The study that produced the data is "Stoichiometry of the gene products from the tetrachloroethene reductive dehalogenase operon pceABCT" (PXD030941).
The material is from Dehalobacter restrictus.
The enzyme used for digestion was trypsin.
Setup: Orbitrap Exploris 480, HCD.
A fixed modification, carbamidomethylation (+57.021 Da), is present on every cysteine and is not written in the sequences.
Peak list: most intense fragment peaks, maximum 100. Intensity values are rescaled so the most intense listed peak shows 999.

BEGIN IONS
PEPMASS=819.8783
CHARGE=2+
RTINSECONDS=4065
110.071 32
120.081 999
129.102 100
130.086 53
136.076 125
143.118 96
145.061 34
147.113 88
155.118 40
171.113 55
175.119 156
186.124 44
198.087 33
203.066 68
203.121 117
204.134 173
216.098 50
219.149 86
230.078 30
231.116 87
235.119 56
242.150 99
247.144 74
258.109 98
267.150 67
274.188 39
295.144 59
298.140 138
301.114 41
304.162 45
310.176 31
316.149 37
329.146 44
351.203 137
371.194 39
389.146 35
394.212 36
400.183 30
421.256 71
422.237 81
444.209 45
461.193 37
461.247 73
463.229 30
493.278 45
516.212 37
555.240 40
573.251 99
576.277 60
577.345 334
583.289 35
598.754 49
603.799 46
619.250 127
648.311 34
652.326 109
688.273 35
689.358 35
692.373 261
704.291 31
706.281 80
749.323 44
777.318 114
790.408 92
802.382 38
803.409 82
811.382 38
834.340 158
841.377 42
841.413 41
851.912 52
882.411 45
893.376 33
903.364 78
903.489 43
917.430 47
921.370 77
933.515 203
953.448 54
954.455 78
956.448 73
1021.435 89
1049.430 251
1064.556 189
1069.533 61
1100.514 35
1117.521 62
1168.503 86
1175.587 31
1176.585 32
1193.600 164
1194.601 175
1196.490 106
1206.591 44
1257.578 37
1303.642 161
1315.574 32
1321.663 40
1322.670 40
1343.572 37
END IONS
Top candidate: AVFGM[+15.9949]YLEESWYK
Confidence: 99%
Mods: oxidation on M5 | Elemental formula: C78H107N15O22S | Precursor error: -0.9 ppm | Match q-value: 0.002 | From protein: DUF1015 family protein (GQ588_01345, A0A857DFU2) | Location: 294-306 | Organism: Dehalobacter restrictus
Interpreted peaks: 147.113 -> y1 | 310.176 -> y2 | 583.289 -> y4 | 841.377 -> y6 | 954.455 -> y7 | 1117.521 -> y8 | 171.113 -> b2 | 129.102 -> y1-H2O | 130.086 -> y1-NH3 | 1257.578 -> y10-CH4SO | 143.118 -> a2 | 120.081 -> imm. F | 136.076 -> imm. Y
Probable co-eluting peptide: IFM[+15.9949]IGDDAYPEGTEITIDGATGR [z=3] - 175.119 -> y1 | 461.247 -> y5 | 576.277 -> y6 | 689.358 -> y7 | 790.408 -> y8 | 903.489 -> y9